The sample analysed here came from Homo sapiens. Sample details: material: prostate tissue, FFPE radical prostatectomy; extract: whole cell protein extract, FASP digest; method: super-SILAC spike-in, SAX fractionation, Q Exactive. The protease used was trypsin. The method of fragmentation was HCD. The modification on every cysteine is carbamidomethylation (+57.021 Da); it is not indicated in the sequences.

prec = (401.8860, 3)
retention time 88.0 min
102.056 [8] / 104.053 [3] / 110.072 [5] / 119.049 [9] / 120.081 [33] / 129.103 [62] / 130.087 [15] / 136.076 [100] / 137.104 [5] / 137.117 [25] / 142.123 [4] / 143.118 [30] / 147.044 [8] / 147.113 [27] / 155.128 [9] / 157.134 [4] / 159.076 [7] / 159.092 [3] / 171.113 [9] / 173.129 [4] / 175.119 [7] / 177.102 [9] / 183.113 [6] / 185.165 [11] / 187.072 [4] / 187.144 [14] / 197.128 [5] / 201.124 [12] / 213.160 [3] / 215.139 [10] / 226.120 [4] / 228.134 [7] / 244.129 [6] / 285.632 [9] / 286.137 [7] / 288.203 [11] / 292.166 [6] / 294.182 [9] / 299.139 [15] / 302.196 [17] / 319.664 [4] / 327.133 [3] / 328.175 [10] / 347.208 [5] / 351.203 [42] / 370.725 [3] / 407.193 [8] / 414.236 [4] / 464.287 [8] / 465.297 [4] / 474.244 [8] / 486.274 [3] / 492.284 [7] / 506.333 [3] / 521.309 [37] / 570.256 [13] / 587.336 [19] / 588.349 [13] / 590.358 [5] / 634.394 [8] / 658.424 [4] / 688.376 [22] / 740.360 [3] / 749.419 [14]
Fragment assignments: 147.11: y(1); 294.18: y(2); 351.20: y(3); 464.29: y(4); 521.31: y(5); 634.39: y(6); 749.42: y(7); 327.13: b(2); 570.26: b(4); 285.63: b(4)++; 740.36: b(6); 129.10: y(1)-H2O; 130.09: y(1)-NH3; 299.14: a(2); 143.12: IG-CO internal; 171.11: IG internal; 228.13: GLG internal; 244.13: KN[Deamidated] internal; 292.17: YK internal; 407.19: YKN[Deamidated] internal; 414.24: KN[Deamidated]IG internal; 120.08: Imm-F; 136.08: Imm-Y
Sequences that fit:
- YYKN[Deamidated]IGLGFK (secure)
Mods: deamidation on N4; Intensity explained: 59%; Protein's organism: Homo sapiens; Measured neutral mass: 1202.636 Da; Order not shown by the fragments: none